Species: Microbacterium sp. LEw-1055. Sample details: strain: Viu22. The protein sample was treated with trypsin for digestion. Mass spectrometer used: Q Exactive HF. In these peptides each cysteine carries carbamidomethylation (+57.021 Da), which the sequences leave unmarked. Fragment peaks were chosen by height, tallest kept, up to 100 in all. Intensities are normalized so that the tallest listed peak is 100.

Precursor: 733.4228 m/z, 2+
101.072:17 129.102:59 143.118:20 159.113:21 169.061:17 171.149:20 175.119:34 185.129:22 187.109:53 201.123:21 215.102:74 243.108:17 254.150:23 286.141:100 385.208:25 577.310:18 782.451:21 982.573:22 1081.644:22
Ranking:
1) DVAVVTVGSIHAGLK: probable, 90%
Theoretical neutral mass: 1464.8300 Da
Matched intensity: 65%
Bond coverage: 5 of 14
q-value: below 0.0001
Measured neutral mass: 1464.831 Da
Explained peaks: y8 (782.45), y10 (982.57), y11 (1081.64), b2 (215.10), b3 (286.14), b4 (385.21), y1-H2O (129.10), a2 (187.11), internal VT (201.12)